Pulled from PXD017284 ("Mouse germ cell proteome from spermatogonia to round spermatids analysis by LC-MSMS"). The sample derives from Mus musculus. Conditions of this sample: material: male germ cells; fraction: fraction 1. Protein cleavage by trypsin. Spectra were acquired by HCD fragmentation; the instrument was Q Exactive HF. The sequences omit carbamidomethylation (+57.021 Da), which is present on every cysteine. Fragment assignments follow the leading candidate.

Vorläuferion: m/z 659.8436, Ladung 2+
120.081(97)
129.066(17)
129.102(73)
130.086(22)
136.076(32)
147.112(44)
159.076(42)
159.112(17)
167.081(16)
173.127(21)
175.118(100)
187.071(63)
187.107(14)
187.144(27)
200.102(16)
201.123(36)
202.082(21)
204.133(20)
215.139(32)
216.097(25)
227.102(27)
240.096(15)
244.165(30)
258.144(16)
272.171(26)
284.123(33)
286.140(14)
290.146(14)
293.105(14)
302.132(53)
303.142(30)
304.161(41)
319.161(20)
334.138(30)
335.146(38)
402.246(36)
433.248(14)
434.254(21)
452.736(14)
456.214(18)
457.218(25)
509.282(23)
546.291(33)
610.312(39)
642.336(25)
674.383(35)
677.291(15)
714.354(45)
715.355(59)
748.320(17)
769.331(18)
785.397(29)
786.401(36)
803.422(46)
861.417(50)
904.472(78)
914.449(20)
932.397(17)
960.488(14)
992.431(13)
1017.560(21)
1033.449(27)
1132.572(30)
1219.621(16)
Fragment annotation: y1 +R at 175.12, y2 +E at 304.16, y4 +LE at 546.29, y5 +K at 674.38, y6 +E at 803.42, y7 +T at 904.47, y7++ at 452.74, y8 +L at 1017.56, y8++ at 509.28, y9 +D at 1132.57, y10 +S at 1219.62, y10++ at 610.31, b2 +VS at 187.11, b3 +D at 302.13, y6-NH3 at 786.40, b3-H2O at 284.12, a2 at 159.11
Top hit: VSDLTEKLEER
ID confidence: 0.99
Mods: none
Chemical formula: C55H95N15O22
Calculated mass: 1317.6776 Da
Matched intensity: 32%
Cleavages seen: 9 of 10
From protein: Synaptonemal complex central element protein 2 (Syce2, Q505B8)
Organism: Mus musculus
Measured neutral mass: 1317.673 Da